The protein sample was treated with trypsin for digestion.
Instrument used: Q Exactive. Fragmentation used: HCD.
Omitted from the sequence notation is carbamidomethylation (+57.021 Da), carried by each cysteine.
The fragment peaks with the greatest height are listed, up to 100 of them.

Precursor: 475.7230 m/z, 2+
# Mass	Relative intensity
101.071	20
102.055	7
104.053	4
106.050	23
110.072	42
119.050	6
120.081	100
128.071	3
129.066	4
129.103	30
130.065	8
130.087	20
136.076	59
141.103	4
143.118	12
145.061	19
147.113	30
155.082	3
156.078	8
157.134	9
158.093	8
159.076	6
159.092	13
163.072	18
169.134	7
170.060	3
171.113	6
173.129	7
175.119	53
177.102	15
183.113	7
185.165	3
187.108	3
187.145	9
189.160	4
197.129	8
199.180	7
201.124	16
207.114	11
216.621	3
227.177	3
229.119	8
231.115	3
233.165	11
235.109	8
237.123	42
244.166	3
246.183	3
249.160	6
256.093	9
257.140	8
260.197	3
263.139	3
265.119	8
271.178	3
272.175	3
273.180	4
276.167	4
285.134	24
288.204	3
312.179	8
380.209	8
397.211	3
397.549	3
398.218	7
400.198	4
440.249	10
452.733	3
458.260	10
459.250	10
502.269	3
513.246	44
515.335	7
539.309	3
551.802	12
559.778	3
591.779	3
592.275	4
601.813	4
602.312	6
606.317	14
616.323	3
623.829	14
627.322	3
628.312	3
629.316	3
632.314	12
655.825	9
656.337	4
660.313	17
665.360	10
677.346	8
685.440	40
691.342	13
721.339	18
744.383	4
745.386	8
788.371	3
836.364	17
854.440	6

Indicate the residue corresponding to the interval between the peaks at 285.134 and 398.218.
Observed difference: 113.084. Matching residue: leucine or isoleucine (L/I). Residue mass: 113.084.

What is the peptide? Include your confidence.
HFLDFQGS - 98%

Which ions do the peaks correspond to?
immonium Q = 101.071; y_1 = 106.050; immonium H = 110.072; immonium F = 120.081; y_2-H2O = 145.061; y_2 = 163.072; a_2 = 257.140; b_2 = 285.134; b_3-H2O = 380.209; b_3 = 398.218; b_4 = 513.246; a_5 = 632.314; b_5 = 660.313; b_6 = 788.371

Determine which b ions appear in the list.
b2, b3, b4, b5 and b6.